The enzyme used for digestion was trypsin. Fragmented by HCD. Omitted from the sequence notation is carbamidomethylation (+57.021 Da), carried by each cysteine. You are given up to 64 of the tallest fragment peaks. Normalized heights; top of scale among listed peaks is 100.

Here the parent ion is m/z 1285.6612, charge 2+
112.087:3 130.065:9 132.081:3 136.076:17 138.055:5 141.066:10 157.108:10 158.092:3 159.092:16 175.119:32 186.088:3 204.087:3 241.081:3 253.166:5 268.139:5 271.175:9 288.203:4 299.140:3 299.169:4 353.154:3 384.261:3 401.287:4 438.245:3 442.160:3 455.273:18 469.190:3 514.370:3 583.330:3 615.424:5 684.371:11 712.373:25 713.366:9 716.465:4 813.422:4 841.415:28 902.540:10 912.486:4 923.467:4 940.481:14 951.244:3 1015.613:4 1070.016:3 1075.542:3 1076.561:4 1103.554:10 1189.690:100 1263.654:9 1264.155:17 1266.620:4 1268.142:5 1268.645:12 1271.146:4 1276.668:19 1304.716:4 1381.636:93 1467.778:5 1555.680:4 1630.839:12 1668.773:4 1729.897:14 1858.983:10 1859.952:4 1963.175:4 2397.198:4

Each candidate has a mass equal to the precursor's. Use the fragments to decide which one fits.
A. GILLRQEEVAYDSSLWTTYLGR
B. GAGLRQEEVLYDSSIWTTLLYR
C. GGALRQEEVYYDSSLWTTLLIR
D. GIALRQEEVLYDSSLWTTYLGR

C: GGALRQEEVYYDSSLWTTLLIR.

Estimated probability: 0.99
Peak assignments: y1 (175.119), y2 (288.203), y3 (401.287), y4 (514.370), y5 (615.424), y6 (716.465), y7 (902.540), y8 (1015.613), y10 (1189.690), y11 (1304.716), y12 (1467.778), y13 (1630.839), y14 (1729.897), b3 (186.088), b4 (299.169), b5 (455.273), b6 (583.330), b7 (712.373), b8 (841.415), b9 (940.481), b10 (1103.554), b11 (1266.620), b12 (1381.636), b14 (1555.680), b15 (1668.773), y1-H2O (157.108), y2-NH3 (271.175), y3-NH3 (384.261), b5-NH3 (438.245), b9-NH3 (923.467), a3 (158.092), a8 (813.422), a9 (912.486), parent-H2O++ (1276.668), int(YYD) (442.160), imm(R-NH3) (112.087), imm(Y) (136.076), imm(W) (159.092)